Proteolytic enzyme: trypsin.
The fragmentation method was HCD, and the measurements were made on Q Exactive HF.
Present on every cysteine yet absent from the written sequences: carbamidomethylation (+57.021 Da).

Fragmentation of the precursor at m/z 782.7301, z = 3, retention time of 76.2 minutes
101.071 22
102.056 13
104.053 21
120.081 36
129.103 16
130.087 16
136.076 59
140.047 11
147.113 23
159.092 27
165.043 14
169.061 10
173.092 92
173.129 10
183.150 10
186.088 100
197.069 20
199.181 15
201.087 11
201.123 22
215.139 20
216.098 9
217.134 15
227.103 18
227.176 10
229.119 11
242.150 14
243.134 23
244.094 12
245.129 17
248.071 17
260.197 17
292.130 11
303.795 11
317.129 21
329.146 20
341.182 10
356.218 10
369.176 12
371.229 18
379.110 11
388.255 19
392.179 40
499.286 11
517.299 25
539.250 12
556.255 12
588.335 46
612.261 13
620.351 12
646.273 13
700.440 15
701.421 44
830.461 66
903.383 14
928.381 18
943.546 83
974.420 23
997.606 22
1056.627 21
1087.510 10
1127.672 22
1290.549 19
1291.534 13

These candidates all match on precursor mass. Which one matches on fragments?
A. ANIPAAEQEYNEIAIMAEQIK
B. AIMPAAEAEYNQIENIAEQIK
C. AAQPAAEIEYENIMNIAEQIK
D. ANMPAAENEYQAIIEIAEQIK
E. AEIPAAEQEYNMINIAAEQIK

The answer is D, ANMPAAENEYQAIIEIAEQIK.

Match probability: 99%
Peak assignments: 186.088 (b2); 173.092 (internal-AE-CO); 943.546 (y8); 830.461 (y7); 136.076 (immonium Y); 588.335 (y5); 701.421 (y6); 517.299 (y4); 147.113 (y1); 243.134 (internal-IE); 101.071 (immonium Q); 1127.672 (y10); 1056.627 (y9); 104.053 (immonium M); 317.129 (b3); 329.146 (internal-AEQ); 215.139 (internal-IE-CO); 388.255 (y3); 1290.549 (b12); 928.381 (b9); 371.229 (y3-NH3); 260.197 (y2); 130.087 (y1-NH3); 129.103 (y1-H2O); 199.181 (internal-II-CO); 242.150 (internal-QI); 612.261 (internal-PAAENE); 102.056 (immonium E); 556.255 (b6); 244.094 (internal-EN); 369.176 (internal-PAAE); 201.087 (internal-AE); 292.130 (internal-YQ); 499.286 (y4-H2O); 227.176 (internal-II); 169.061 (b2-NH3); 356.218 (internal-IIE); 216.098 (internal-EN-CO)